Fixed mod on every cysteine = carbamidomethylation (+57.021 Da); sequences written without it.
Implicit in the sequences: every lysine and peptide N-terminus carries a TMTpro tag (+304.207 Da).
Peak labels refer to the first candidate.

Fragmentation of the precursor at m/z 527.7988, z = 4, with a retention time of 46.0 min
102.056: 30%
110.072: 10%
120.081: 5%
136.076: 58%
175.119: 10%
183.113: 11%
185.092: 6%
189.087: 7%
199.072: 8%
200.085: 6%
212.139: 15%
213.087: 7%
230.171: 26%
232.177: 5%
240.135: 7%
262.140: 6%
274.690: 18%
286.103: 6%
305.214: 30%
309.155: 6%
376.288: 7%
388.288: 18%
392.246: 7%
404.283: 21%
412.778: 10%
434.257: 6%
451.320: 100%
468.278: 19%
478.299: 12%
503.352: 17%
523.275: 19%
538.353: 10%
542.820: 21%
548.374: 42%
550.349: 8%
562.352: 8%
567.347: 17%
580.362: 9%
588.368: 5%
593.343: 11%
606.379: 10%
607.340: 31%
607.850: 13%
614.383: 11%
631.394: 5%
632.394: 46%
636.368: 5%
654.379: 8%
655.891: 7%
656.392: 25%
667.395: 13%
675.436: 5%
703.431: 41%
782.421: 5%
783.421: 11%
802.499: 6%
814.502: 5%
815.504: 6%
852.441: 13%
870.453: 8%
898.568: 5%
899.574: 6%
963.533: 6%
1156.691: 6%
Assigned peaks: 451.320: y1 +K | 580.362: y2 +E | 667.395: y3 +S | 782.421: y4 +D | 412.778: b2^2 +KS | 478.299: b3^2 +M | 542.820: b4^2 +E | 607.340: b5^2 +E | 562.352: y2-H2O | 102.056: immonium E | 305.214: intact tag
Top candidate: KSMEELDSEK
Estimated probability: 99%
PTMs: only the fixed ones | Chemical formula: C72[13C]21H157N15[15N]6O30S | Matched intensity: 29% | Bond coverage: 8 of 9 | Neutral mass: 2107.166 Da | Stretches of unproven order: K1-S2

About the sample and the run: Species sampled: Arabidopsis thaliana. The sample was digested using trypsin. Fragmentation by HCD; spectra measured on Q Exactive HF.